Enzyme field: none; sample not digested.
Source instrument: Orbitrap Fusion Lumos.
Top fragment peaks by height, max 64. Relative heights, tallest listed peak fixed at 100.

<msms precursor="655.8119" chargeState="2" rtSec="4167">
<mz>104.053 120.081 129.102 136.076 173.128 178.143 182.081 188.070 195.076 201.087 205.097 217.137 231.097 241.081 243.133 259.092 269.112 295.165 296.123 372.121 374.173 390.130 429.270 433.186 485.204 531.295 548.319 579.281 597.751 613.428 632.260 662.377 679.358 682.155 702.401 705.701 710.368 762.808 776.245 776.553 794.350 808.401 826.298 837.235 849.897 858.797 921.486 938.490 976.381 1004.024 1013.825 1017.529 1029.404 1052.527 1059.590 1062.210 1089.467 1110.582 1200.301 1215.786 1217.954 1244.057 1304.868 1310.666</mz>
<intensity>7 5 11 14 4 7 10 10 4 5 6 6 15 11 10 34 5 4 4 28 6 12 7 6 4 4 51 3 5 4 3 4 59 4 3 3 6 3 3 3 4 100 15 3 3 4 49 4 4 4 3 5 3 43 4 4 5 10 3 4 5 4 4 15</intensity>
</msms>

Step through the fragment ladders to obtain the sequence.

The precursor at m/z 655.8119 with charge 2+ has a neutral mass of 1309.609 Da.

y-ion ladder, read starting at the C-terminus, from H2O plus a proton (19.018):
y1 182.081: +163.063 = Y
y2 295.165: +113.084 = L/I
y4 548.319: +253.154 = a gap, perhaps P + R
y5 679.358: +131.039 = M
y6 808.401: +129.043 = E
y7 921.486: +113.085 = L/I
y8 1052.527: +131.041 = M
Last y ion to whole peptide (MH+): 258.09 = perhaps E + E

b ions in order from the N-terminus, measured from a proton (1.007):
b2 259.092: +258.085 = perhaps E + E
b3 390.130: +131.038 = M
b5 632.260: +242.130 = a gap, perhaps E + L/I, or K + N

The steps fix <gap 258.085>MLEM<gap 253.154>LY, where a mass stands for residues that they leave open. Mass does not tell L from I, so L stands for either.

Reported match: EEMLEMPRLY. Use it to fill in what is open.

The gap of 258.085 is EE, calculated 258.085.
The gap of 253.154 is PR, calculated 253.154.
Peptide mass: 1309.605 Da (calculated).

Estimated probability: 0.99
Identified fragments:
104.053	M immonium
136.076	Y immonium
182.081	y1
231.097	a2
241.081	b2-H2O
243.133	int. LE
259.092	b2
295.165	y2
372.121	b3-H2O
374.173	int. EML
390.130	b3
485.204	b4-H2O
531.295	y4-NH3
548.319	y4
632.260	b5
679.358	y5
808.401	y6
921.486	y7
1052.527	y8